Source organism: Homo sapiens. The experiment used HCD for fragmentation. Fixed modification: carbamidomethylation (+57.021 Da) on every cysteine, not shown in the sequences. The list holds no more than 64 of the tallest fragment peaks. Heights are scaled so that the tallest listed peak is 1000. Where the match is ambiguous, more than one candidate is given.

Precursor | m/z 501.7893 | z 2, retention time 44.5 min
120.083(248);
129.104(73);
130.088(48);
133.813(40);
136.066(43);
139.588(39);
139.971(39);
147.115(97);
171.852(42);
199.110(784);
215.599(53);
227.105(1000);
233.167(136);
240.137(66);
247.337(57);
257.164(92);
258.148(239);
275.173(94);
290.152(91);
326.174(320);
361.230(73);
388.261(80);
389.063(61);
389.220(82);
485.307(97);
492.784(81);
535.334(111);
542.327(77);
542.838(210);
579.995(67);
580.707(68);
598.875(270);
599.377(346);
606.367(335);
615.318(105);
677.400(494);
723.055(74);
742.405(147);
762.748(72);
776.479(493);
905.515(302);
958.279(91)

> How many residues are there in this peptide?
The peptide has 9 residues.

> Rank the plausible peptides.
1. PEVAAFLQK (0.99)

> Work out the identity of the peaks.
{"147.115": "y1+", "275.173": "y2+", "388.261": "y3+", "535.334": "y4+", "606.367": "y5+", "677.400": "y6+", "776.479": "y7+", "905.515": "y8+", "227.105": "b2+", "326.174": "b3+", "615.318": "b6+", "129.104": "y1-H2O+", "130.088": "y1-NH3+", "257.164": "y2-H2O+", "258.148": "y2-NH3+", "199.110": "a2+", "492.784": "precursor-H2O++", "290.152": "internal-AAF", "389.220": "internal-FLQ", "120.083": "imm F"}

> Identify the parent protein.
Phosphomannomutase 1 (PMM1, Q92871), residues 33 to 41.

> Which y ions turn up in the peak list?
y1, y2, y3, y4, y5, y6, y7 and y8.